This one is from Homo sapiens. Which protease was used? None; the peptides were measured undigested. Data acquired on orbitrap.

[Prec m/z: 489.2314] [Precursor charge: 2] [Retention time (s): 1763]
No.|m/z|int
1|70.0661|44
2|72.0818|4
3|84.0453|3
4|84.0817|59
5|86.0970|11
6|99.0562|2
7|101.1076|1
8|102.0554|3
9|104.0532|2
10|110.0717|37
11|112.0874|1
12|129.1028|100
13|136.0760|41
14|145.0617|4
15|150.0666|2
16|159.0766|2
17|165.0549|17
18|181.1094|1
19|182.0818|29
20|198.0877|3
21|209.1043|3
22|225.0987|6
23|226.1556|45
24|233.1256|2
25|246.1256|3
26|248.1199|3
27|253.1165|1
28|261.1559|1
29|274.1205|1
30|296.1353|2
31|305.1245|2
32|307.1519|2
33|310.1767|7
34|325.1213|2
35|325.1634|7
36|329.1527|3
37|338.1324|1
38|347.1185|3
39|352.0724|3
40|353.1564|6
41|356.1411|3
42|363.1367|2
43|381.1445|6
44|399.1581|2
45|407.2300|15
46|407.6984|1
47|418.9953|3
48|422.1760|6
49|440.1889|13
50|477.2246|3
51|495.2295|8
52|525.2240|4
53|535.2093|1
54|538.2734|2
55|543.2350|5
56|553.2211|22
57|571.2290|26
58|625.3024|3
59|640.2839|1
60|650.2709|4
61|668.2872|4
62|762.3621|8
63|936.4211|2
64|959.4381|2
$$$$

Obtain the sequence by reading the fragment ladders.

Taking the precursor at m/z 489.2314 with its charge of 2+, we get a neutral mass of 976.448 Da.

Here is the y series, read from the C-terminus and starting from water plus a proton (19.018):
y1 182.0818: +163.0640 = Y
y2 310.1767: +128.0949 = K
y3 407.2300: +97.0533 = P
y4 538.2734: +131.0434 = M
y5 625.3024: +87.0290 = S
y6 762.3621: +137.0597 = H
From the last y ion to the intact peptide (MH+): 215.09 = a gap, perhaps N + T, or Q + S

b ions: N-terminus first, starting mass one proton (1.007):
b2 145.0617: +144.0544 = a gap, perhaps G + S
b4 353.1564: +208.0947 = a gap, perhaps A + H
b5 440.1889: +87.0325 = S
b6 571.2290: +131.0401 = M
b7 668.2872: +97.0582 = P
MH+ - H2O - last b ion: 291.16 = a gap, perhaps K + Y

b 145.0617 plus y 762.3621 differs from the neutral mass plus two protons by 71.04 = A

From these steps alone: {144.0544}AHSMPKY.

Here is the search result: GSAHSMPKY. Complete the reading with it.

144.0544 = GS (calculated 144.053)
Total: 976.444 Da calculated, 976.448 Da from the precursor.

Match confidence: 0.99
Fragment assignments:
immonium P: 70.0661
immonium K-NH3: 84.0817
immonium K: 101.1076
immonium M: 104.0532
immonium H: 110.0717
immonium Y: 136.0760
b2: 145.0617
internal-SA: 159.0766
internal-AH-CO: 181.1094
y1: 182.0818
b3-H2O: 198.0877
internal-AH: 209.1043
internal-HS: 225.0987
internal-PK: 226.1556
internal-SAH: 296.1353
y2: 310.1767
a4: 325.1634
b4: 353.1564
internal-HSM: 356.1411
y3: 407.2300
b5-H2O: 422.1760
b5: 440.1889
y4: 538.2734
a6: 543.2350
b6-H2O: 553.2211
b6: 571.2290
y5: 625.3024
a7: 640.2839
b7-H2O: 650.2709
b7: 668.2872
y6: 762.3621